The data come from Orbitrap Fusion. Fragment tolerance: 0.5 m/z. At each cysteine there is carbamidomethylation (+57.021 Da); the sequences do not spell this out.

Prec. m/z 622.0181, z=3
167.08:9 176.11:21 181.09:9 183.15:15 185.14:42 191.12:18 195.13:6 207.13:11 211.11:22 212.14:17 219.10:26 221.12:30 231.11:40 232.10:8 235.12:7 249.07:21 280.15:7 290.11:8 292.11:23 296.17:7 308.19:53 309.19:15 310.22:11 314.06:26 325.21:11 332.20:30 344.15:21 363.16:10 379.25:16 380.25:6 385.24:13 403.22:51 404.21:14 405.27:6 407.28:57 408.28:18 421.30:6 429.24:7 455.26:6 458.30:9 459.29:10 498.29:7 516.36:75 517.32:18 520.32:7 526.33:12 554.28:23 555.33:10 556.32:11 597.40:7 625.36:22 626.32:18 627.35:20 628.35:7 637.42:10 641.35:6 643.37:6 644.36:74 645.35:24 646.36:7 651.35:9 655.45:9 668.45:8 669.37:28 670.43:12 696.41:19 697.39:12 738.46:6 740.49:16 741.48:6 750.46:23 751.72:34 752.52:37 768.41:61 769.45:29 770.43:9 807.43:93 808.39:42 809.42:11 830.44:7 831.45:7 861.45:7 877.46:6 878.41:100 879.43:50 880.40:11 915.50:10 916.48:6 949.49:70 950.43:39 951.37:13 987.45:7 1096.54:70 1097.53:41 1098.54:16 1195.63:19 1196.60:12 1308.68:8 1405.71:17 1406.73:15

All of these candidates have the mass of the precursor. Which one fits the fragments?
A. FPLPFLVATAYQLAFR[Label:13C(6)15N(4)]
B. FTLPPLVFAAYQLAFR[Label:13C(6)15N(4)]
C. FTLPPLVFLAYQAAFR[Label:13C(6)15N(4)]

Candidate B: FTLPPLVFAAYQLAFR[Label:13C(6)15N(4)]. b and y ions matched in the spectrum: 10 for A, 20 for B and 17 for C.

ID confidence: almost certain
Peak annotations: 167.08 [y1-H2O or y2++]; 185.14 [y1]; 221.12 [a2]; 231.11 [b2-H2O]; 249.07 [b2]; 332.20 [y2]; 344.15 [b3-H2O]; 385.24 [y3-H2O]; 403.22 [y3]; 404.21 [y3 isotope]; 458.30 [b8++]; 459.29 [b4]; 498.29 [y4-H2O]; 516.36 [y4]; 517.32 [y4 isotope]; 520.32 [b10-H2O++]; 556.32 [b5]; 627.35 [y5-NH3]; 628.35 [y5-NH3 isotope]; 641.35 [a6]; 644.36 [y5]; 645.35 [y5 isotope]; 651.35 [b6-H2O]; 669.37 [b6]; 670.43 [b6 isotope]; 740.49 [a7]; 750.46 [b7-H2O]; 751.72 [y13++]; 768.41 [b7]; 769.45 [b7 isotope]; 807.43 [y6]; 808.39 [y6 isotope]; 861.45 [y7-NH3]; 878.41 [y7]; 879.43 [y7 isotope]; 915.50 [b8]; 916.48 [b8 isotope]; 949.49 [y8]; 950.43 [y8 isotope]; 1096.54 [y9]; 1097.53 [y9 isotope]; 1195.63 [y10]; 1196.60 [y10 isotope]; 1308.68 [y11]; 1405.71 [y12]; 1406.73 [y12 isotope]